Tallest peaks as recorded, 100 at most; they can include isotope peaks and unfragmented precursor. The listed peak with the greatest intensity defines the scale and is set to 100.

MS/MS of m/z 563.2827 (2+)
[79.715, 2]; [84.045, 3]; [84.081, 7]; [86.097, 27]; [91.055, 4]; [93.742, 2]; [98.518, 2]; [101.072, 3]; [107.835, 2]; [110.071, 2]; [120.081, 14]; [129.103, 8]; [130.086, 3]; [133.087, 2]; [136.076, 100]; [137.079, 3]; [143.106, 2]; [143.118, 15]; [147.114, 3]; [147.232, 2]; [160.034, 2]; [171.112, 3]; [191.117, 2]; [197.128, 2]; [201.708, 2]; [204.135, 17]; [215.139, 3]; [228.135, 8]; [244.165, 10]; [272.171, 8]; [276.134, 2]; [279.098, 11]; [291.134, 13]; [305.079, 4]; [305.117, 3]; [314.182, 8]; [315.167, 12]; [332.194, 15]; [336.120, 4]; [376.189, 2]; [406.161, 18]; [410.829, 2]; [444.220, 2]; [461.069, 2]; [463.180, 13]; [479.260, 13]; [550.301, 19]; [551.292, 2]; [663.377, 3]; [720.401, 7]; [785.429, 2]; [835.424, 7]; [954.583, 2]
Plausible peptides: {"[Formyl]-VYDGLAFQGK": "90%"}
Elemental formula: C52H76N12O16 | Mass error: +0.6 ppm | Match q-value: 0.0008 | Protein match: uracil phosphoribosyltransferase (SMACR_07016, A0A8S8ZFL1) | Taxon: Sordaria macrospora | Observed mass: 1124.551 Da | Residues whose order the peaks leave open: V1-Y2
Interpreted peaks:
84.045  Imm-Q-NH3
84.081  Imm-K-NH3
86.097  Imm-L/I
101.072  Imm-Q
120.081  Imm-F
129.103  y1-H2O+
130.086  y1-NH3+
136.076  Imm-Y
137.079  Imm-Y 13C
143.118  GL-CO internal
147.114  y1+
171.112  GL internal
204.135  y2+
276.134  FQ internal
279.098  YD internal
291.134  b2+
314.182  y3-H2O+
315.167  y3-NH3+
332.194  y3+
336.120  YDG internal
406.161  b3+
463.180  b4+
479.260  y4+
550.301  y5+
663.377  y6+
720.401  y7+
835.424  y8+

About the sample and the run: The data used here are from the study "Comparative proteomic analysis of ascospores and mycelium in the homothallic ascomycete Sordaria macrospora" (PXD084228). Sample species: Sordaria macrospora. Mycelium (liquid SWG, 4 days) or ascospores (solid SWG, 9-12 days) ground in liquid nitrogen, lysed; 12% SDS-PAGE lanes cut into 6 slices, in-gel digestion, C18 STAGE tips; nanoLC C18 on Q Exactive HF, data-dependent top-10 HCD. The sample: genotype: wild type; medium: SWG medium. Proteolysis was carried out with trypsin. Instrument: Q Exactive HF, HCD.